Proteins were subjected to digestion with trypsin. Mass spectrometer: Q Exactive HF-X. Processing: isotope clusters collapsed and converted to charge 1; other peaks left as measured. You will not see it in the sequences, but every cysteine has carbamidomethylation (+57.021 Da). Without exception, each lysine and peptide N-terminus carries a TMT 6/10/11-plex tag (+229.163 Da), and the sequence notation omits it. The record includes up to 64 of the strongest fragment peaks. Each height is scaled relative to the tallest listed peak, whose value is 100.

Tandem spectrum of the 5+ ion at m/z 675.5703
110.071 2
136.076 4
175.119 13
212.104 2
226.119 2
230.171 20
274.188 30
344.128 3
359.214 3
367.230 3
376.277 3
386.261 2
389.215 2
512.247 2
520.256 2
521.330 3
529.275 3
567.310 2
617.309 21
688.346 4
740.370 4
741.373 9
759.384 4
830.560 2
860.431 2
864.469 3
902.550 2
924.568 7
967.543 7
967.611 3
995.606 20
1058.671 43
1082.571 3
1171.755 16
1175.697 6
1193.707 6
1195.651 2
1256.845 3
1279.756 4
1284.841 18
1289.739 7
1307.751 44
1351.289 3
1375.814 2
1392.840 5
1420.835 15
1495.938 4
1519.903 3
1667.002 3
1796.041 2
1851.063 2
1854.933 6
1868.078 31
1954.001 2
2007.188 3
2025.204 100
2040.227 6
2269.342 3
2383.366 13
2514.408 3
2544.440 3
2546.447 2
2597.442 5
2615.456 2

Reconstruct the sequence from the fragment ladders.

For the precursor at m/z 675.5703 in charge state 5+, the neutral mass is 3372.815 Da.

y fragments, read from the C-terminus, starting with one water and one proton (19.018):
y1 175.119: +156.101 = R
y2 274.188: +99.069 = V
y3 389.215: +115.027 = D
y4 520.256: +131.041 = M
y5 617.309: +97.053 = P
y6 688.346: +71.037 = A
y7 759.384: +71.038 = A
y8 860.431: +101.047 = T
y? 1854.933: +994.502 = a gap, left open
y? 1954.001: +99.068 = V
Gap from the last y ion to MH+: 1419.82 = a gap, left open

b ions read from the N-terminal end; the starting point is a proton (1.007):
b1 367.230: +366.223 = H with the terminal +229.16
b3 567.310: +200.080 = possibly A + E
b4 924.568: +357.258 = K(+229.16)
b5 995.606: +71.038 = A
b7 1193.707: +198.101 = possibly P + T
b8 1307.751: +114.044 = N
b9 1420.835: +113.084 = L/I
b10 1519.903: +99.068 = V
b12 2040.227: +520.324 = possibly K(+229.16) + Y
b? 2383.366: +343.139 = a gap, left open
b? 2514.408: +131.042 = M
b? 2615.456: +101.048 = T

Reading, N- to C-terminus: H{200.080}KA{198.101}NLV{520.324}{343.139}MTAAPMDVR (unresolved stretches are given as masses). I and L are not distinguished.

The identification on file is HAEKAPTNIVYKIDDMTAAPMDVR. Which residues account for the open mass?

- AE: calculated 200.080, observed 200.080
- PT: calculated 198.100, observed 198.101
- YK(+229.16): calculated 520.321, observed 520.324
- IDD: calculated 343.138, observed 343.139
Whole peptide: calculated 3372.814 Da, measured 3372.815.

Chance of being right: 0.99
Fragment matches:
b8+ 1307.75
y2+ 274.19
y5+ 617.31
intact tag 230.17
b5+ 995.61
b9+ 1420.84
b15+ 2383.37
y1+ 175.12
y7-H2O+ 741.37
b4+ 924.57
b8-H2O+ 1289.74
b7-H2O+ 1175.70
y14+ 1854.93
b12+ 2040.23
b7+ 1193.71
a9+ 1392.84
b17-H2O+ 2597.44
Imm-Y 136.08
a8+ 1279.76
y6+ 688.35
y7+ 759.38
a5+ 967.61
b10+ 1519.90
internal-PMD 344.13
b1+ 367.23
internal-YK 521.33
b16+ 2514.41
y4+ 520.26
y15+ 1954.00
b3+ 567.31
Imm-H 110.07
b17+ 2615.46
y8+ 860.43
y3+ 389.22